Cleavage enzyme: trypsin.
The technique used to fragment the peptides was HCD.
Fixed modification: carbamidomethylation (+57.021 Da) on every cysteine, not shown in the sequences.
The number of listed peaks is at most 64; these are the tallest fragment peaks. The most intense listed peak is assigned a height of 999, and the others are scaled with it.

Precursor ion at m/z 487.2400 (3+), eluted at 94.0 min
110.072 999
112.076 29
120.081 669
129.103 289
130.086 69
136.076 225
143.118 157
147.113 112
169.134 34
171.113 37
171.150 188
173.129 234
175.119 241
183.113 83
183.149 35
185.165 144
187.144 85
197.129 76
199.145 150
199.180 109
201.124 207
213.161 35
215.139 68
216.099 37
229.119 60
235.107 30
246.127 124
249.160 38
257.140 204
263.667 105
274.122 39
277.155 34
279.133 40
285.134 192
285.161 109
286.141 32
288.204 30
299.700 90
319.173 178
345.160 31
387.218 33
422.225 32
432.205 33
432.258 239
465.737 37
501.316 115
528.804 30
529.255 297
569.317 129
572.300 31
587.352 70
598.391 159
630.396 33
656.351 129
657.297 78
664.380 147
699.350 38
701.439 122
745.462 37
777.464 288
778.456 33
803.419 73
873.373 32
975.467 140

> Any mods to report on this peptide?
No.

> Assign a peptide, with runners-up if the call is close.
1. HFSLGDFSHLGSR (0.99)

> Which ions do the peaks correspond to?
immonium H = 110.072 | immonium F = 120.081 | LG-CO internal = 143.118 | LG internal = 171.113 | SL-CO internal = 173.129 | y1 = 175.119 | SL-H2O internal = 183.113 | SL internal = 201.124 | FS internal = 235.107 | a2 = 257.140 | b2 = 285.134 | y5^2 = 285.161 | LGD internal = 286.141 | y3 = 319.173 | y4 = 432.258 | y5 = 569.317 | y6 = 656.351 | b6 = 657.297 | y7 = 803.419 | y9 = 975.467

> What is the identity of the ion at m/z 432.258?
m/z 432.258, ion y4, the last 4 residues (LGSR), charge 1+.

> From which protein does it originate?
Capping protein, Arp2/3 and myosin-I linker protein 2 (CARMIL2, Q6F5E8), residues 192 to 204.

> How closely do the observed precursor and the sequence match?
Calculated m/z 487.2407 implies an error of -1.5 ppm.